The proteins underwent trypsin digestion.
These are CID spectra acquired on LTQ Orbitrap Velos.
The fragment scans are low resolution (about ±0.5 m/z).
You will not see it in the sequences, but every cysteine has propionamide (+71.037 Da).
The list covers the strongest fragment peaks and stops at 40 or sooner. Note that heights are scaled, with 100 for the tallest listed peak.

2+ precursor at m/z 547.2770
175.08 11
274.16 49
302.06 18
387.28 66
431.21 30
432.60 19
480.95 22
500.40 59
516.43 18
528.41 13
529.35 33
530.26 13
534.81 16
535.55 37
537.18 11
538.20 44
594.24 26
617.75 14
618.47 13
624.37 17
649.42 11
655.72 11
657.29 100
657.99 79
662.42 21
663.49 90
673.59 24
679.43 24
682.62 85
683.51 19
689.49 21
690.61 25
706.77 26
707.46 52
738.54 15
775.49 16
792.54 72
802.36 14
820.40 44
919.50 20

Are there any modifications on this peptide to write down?
No, none to report.

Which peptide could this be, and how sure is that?
DGEEYLIVR
Estimated probability: 99%
Not ruled out: nothing close

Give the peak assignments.
y1 (175.08), y3 (387.28), y4 (500.40), y5 (663.49), y6 (792.54), b3 (302.06), b4 (431.21), b5 (594.24), b6 (707.46), b7 (820.40), b8 (919.50), y6-NH3 (775.49), y8-H2O 2+ (480.95), b7-H2O (802.36), a3 or y2 (274.16), p-H2O 2+ (538.20)

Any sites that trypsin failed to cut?
The peptide contains none.

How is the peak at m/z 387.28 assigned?
The peak at m/z 387.28 is y3: the last 3 residues (IVR), charge 1+.

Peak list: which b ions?
b3, b4, b5, b6, b7 and b8.